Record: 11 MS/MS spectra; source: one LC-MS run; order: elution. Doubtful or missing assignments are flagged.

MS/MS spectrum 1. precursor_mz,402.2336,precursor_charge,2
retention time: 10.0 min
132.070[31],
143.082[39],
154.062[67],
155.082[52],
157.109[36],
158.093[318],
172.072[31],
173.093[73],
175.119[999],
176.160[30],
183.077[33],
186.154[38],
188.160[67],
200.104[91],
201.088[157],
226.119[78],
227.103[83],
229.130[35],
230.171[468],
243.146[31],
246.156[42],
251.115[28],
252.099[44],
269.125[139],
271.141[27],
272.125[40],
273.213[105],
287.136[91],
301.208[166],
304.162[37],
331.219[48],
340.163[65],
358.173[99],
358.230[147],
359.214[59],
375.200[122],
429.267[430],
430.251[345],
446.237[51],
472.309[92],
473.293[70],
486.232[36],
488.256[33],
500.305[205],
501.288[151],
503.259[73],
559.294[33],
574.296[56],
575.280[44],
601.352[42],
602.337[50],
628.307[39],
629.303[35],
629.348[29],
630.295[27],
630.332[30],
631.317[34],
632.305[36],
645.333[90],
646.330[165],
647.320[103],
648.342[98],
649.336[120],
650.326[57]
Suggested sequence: unassigned
Observed mass: 802.453 Da

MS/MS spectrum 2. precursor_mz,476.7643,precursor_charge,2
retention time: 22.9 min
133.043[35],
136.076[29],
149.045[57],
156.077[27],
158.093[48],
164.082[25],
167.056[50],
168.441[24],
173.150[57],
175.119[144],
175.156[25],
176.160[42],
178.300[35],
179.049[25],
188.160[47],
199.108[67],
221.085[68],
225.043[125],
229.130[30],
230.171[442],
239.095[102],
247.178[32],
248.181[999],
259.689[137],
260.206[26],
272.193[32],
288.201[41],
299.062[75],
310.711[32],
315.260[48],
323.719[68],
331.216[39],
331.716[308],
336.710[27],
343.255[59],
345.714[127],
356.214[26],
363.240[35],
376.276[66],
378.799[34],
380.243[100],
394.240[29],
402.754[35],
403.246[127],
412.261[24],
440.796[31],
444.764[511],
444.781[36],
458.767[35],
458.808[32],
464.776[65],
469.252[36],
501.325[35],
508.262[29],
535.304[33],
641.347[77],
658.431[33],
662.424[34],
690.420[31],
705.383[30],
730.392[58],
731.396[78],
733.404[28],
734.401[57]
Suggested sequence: none found
Observed mass: 951.514 Da

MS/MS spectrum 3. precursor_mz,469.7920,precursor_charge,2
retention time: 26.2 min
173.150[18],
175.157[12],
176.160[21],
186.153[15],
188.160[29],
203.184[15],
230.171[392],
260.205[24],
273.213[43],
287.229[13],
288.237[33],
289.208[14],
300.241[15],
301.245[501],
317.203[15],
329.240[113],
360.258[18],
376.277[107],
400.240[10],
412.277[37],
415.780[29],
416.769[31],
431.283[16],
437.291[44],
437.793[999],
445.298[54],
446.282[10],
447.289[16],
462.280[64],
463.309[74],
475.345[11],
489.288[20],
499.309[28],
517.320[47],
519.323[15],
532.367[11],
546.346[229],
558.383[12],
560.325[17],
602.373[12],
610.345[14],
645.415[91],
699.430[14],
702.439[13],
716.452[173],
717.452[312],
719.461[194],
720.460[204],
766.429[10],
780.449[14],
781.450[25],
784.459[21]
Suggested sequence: unassigned
Observed mass: 937.569 Da

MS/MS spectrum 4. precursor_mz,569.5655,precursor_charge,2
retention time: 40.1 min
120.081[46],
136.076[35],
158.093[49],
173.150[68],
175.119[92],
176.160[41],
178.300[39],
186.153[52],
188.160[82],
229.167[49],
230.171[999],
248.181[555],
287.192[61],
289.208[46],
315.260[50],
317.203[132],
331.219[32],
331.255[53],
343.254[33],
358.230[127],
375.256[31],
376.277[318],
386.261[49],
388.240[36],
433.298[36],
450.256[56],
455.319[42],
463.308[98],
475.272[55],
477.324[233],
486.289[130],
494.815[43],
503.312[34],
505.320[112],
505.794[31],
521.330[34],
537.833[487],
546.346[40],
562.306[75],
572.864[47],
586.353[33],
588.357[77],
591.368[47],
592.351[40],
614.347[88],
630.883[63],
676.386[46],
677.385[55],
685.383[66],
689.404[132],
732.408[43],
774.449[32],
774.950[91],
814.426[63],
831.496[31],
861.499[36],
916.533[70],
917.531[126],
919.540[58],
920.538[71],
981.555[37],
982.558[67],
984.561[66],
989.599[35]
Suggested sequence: no reliable match
Observed mass: 1137.116 Da

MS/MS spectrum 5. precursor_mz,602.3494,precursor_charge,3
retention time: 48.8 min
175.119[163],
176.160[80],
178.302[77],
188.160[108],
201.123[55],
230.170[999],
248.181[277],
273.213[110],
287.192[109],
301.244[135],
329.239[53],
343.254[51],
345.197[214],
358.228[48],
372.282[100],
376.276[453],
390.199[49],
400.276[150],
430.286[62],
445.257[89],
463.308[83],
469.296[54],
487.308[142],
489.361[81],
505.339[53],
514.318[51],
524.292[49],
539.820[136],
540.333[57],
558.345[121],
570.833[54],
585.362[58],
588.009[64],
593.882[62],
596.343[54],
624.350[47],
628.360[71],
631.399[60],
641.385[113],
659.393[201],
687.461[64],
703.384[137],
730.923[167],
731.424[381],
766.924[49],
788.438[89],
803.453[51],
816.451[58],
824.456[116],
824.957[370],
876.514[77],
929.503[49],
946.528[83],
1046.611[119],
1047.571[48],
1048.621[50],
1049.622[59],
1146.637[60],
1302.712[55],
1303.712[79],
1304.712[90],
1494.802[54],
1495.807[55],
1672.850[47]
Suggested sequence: no peptide assigned
Observed mass: 1804.026 Da

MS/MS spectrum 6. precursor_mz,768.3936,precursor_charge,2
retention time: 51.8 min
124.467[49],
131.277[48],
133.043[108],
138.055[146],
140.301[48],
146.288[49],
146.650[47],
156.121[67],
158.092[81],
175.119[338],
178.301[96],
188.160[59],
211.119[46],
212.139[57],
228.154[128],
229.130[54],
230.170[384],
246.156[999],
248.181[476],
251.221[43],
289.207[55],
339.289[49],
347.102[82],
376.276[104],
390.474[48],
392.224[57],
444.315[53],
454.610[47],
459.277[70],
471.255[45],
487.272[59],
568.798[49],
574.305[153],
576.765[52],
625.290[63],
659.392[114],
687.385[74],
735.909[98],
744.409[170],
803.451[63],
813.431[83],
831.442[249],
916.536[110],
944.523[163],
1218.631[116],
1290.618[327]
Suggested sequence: not identified
Observed mass: 1534.773 Da

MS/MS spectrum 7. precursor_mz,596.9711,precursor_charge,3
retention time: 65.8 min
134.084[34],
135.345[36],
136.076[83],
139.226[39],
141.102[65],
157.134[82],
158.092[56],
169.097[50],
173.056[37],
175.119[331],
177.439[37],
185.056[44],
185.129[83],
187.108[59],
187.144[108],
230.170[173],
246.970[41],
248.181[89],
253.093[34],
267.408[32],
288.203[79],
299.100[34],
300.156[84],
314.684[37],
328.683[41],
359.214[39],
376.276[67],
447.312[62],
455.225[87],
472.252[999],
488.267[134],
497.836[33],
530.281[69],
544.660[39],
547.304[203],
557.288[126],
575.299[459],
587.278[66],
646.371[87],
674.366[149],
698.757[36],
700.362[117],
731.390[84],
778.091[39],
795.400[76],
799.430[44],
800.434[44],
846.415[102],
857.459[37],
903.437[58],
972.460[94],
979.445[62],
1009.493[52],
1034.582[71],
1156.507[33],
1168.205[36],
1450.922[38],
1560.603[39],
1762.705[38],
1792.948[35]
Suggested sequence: unidentified
Observed mass: 1787.891 Da

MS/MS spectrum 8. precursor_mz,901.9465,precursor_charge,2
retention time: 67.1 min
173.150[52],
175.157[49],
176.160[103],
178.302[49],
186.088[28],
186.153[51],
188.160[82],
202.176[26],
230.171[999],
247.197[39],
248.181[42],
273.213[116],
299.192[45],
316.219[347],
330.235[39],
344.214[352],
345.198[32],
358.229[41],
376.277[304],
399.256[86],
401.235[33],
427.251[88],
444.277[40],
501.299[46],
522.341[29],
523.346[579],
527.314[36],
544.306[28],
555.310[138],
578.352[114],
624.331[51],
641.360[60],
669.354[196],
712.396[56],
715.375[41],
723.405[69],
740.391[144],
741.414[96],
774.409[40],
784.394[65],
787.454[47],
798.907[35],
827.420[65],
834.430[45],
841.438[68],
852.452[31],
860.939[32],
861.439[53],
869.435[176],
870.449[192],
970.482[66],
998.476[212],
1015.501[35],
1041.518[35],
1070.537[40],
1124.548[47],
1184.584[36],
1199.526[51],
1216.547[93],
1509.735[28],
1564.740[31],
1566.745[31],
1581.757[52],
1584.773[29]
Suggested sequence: unknown
Observed mass: 1801.878 Da

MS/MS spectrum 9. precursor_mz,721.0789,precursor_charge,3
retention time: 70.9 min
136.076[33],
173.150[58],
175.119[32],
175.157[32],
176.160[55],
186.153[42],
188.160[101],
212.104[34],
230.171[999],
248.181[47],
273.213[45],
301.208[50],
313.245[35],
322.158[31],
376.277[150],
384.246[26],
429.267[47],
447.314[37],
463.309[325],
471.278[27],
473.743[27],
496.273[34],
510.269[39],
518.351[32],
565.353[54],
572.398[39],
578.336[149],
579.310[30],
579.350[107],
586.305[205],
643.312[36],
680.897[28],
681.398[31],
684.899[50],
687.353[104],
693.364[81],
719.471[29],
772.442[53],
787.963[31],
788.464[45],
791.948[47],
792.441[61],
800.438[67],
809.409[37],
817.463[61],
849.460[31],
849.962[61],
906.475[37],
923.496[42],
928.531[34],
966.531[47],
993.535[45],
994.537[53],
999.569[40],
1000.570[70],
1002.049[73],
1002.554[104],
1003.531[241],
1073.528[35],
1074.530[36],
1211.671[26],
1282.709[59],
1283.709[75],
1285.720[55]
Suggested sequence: unidentified
Observed mass: 2160.215 Da

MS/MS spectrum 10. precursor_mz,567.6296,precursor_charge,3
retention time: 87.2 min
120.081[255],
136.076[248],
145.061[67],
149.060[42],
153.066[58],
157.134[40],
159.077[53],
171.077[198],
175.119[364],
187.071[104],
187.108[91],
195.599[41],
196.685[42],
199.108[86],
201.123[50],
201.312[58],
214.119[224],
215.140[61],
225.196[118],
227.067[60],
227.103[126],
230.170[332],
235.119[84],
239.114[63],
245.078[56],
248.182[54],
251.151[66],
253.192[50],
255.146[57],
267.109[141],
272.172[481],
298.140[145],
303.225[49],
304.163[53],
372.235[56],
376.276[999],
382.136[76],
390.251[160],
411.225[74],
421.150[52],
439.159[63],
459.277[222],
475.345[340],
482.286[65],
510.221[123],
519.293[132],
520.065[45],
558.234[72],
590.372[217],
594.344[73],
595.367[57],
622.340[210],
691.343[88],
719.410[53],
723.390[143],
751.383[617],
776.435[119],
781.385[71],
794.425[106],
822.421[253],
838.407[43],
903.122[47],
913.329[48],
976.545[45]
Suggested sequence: no confident match
Observed mass: 1699.867 Da

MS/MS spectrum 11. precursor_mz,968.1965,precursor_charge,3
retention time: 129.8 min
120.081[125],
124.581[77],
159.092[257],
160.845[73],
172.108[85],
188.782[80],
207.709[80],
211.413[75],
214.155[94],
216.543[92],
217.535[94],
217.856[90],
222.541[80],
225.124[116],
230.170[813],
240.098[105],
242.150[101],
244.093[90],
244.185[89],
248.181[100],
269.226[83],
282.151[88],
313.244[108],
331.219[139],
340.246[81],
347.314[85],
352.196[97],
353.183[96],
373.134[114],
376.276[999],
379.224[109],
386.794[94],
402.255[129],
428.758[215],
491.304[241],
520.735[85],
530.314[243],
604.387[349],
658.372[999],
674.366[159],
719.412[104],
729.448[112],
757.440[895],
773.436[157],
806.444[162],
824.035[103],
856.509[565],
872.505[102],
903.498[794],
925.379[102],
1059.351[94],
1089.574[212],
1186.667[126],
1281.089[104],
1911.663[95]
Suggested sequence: unassigned
Observed mass: 2901.568 Da

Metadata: Sample origin: Mus musculus. Mouse model of Parkinson disease expressing A53T alpha-synuclein was compared with the same model carrying a mild mitochondrial protein import clogger (Ant1 mutant). Detergent-insoluble fractions of spinal cord were analysed by TMT proteomics to find co-aggregating mitochondrial proteins. The digestion used trypsin. Acquisition instrument: Orbitrap Fusion Lumos.